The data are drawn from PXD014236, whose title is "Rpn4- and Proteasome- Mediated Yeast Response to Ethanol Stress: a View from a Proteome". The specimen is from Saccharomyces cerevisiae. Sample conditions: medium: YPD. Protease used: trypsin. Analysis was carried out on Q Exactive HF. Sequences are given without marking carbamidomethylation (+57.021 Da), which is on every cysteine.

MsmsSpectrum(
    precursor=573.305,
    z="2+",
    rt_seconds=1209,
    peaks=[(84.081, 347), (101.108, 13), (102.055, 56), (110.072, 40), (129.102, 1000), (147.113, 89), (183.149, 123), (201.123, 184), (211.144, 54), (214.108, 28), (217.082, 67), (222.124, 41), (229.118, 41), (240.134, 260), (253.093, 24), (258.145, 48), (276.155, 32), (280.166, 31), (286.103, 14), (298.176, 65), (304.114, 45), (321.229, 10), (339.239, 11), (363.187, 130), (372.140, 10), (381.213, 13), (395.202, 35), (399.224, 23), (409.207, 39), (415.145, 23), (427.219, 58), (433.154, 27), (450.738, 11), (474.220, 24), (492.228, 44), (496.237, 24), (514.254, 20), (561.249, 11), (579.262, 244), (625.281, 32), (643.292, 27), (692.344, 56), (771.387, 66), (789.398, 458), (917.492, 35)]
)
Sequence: VEKPISESEK
Confidence: near certain
Lower-ranked matches: none
Monoisotopic mass: 1144.5976 Da | Matched intensity: 80% | Bond coverage: 8 of 9 | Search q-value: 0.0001 | Protein: Coronin-like protein (CRN1, Q06440) | Species: Saccharomyces cerevisiae | Measured neutral mass: 1144.595 Da | Order not fixed by the main ion series: V1-E2
Annotated peaks: 147.11 is y(1), 276.16 is y(2), 363.19 is y(3), 492.23 is y(4), 579.26 is y(5), 692.34 is y(6), 789.40 is y(7), 395.20 is y(7)++, 917.49 is y(8), 229.12 is b(2), 129.10 is y(1)-H2O, 258.15 is y(2)-H2O, 474.22 is y(4)-H2O, 561.25 is y(5)-H2O, 771.39 is y(7)-H2O, 450.74 is y(8)-NH3++, 427.22 is b(8)-NH3++, 201.12 is a(2), 280.17 is int. PIS-H2O, 286.10 is int. SES-H2O, 298.18 is int. PIS, 304.11 is int. SES, 339.24 is int. KPI, 433.15 is int. SESE, 514.25 is int. PISES, 643.29 is int. PISESE, 84.08 is imm(K-NH3), 101.11 is imm(K), 102.06 is imm(E)